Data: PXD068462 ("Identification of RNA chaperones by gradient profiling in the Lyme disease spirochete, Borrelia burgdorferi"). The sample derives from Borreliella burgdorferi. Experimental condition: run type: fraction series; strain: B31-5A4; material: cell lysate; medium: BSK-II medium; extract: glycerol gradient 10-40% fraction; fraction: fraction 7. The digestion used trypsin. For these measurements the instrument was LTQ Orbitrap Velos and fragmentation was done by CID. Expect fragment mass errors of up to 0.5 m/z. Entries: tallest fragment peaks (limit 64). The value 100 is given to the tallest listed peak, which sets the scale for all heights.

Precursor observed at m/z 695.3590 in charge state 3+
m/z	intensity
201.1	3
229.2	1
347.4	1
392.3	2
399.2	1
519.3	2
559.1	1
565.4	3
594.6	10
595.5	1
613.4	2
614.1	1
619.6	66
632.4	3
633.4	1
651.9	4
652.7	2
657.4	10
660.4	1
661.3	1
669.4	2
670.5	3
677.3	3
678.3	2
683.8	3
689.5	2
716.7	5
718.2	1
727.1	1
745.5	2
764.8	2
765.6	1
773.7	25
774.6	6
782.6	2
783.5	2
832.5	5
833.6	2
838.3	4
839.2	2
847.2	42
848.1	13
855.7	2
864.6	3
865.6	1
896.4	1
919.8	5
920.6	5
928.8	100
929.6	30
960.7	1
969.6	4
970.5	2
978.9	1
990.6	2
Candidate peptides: {"DIYFNEDARKSLLSGVEK": "confident"}
Formula: C92H146N24O31
Error: -1.6 ppm
Matched intensity: 71%
Cleavages seen: 12 of 17
Source protein: Chaperonin GroEL (groEL, P0C923)
Residues: 4-21
Precursor neutral mass: 2083.055 Da
Labelled peaks: 928.8 [y16++]; 619.6 [y16+++]; 847.2 [y15++]; 773.7 [y14++]; 594.6 [y11++]; 657.4 [y17+++]; 832.5 [y8]; 716.7 [y13++]; 651.9 [y12++]; 969.6 [b17++]; 201.1 [a2]; 670.5 [b11++]; 632.4 [y6]; 689.5 [parent-H2O+++]; 855.7 [b15++]; 745.5 [y7]; 833.6 [y8 M+1]; 633.4 [y6 M+1]